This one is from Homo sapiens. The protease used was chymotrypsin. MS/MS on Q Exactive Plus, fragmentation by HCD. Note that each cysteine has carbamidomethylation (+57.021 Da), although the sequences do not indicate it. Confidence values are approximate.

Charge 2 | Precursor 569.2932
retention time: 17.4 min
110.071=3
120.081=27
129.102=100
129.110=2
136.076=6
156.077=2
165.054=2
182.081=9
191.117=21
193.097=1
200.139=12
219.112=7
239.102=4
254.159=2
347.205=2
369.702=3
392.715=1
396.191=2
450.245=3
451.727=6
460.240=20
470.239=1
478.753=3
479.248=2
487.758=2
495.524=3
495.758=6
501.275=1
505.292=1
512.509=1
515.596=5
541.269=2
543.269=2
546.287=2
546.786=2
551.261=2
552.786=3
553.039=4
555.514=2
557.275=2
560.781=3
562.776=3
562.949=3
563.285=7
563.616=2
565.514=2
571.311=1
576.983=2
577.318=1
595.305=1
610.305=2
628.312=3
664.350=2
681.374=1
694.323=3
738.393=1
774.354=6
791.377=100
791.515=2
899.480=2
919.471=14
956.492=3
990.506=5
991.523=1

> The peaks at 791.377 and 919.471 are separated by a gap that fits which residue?
That is a gap of 128.094, so it matches lysine (K) (residue mass 128.095).

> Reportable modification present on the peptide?
No reportable modification.

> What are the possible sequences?
FAKPRNQGGY - 0.99

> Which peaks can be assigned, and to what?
{"y1": 182.08, "y2": 239.10, "y6": 694.32, "y7": 791.38, "y7++": 396.19, "y8": 919.47, "y8++": 460.24, "y9": 990.51, "y9++": 495.76, "b2": 219.11, "b3": 347.21, "b8": 899.48, "b8++": 450.25, "b9": 956.49, "b9++": 478.75, "y7-NH3": 774.35, "y8-NH3++": 451.73, "b9-NH3++": 470.24, "a2": 191.12, "precursor-NH3++": 560.78, "int AK": 200.14, "int PR": 254.16, "int PRNQGG": 610.31, "immonium F": 120.08, "immonium Y": 136.08}

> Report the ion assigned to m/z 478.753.
The ion b9++ accounts for m/z 478.753: the first 9 residues (FAKPRNQGG), charge 2+.

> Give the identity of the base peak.
Ion: y7. m/z: 791.377. Corresponds to the last 7 residues (PRNQGGY), charge 1+.